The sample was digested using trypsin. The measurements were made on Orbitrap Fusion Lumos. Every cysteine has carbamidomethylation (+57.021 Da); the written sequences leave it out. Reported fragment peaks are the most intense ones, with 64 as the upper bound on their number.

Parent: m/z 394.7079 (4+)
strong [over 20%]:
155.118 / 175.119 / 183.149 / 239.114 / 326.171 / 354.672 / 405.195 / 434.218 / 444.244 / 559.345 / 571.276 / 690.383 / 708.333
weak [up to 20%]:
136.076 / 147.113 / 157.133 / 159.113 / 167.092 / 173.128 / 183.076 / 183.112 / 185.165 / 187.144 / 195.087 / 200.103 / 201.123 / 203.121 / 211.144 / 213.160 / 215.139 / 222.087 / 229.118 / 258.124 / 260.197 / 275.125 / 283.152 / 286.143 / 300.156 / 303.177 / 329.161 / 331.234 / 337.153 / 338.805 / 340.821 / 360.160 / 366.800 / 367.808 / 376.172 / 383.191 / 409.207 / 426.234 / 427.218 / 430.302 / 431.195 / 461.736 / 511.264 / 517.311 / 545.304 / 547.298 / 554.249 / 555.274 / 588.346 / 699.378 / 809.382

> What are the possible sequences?
PIDTQVITHHMQR, probability 0.99

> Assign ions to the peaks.
y1 = 175.12, y2 = 303.18, y3 = 434.22, y4 = 571.28, y4^2 = 286.14, y5 = 708.33, y5^2 = 354.67, y6 = 809.38, y6^2 = 405.20, y7^2 = 461.74, b2 = 211.14, b3 = 326.17, b4 = 427.22, b5 = 555.27, y4-NH3 = 554.25, b4-H2O = 409.21, a2 = 183.15, VI-CO internal = 185.17, IT-CO internal = 187.14, ID-CO internal = 201.12, VI internal = 213.16, IT internal = 215.14, ID internal = 229.12, TH internal = 239.11, HH internal = 275.13, THH internal = 376.17

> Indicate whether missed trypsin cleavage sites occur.
None present.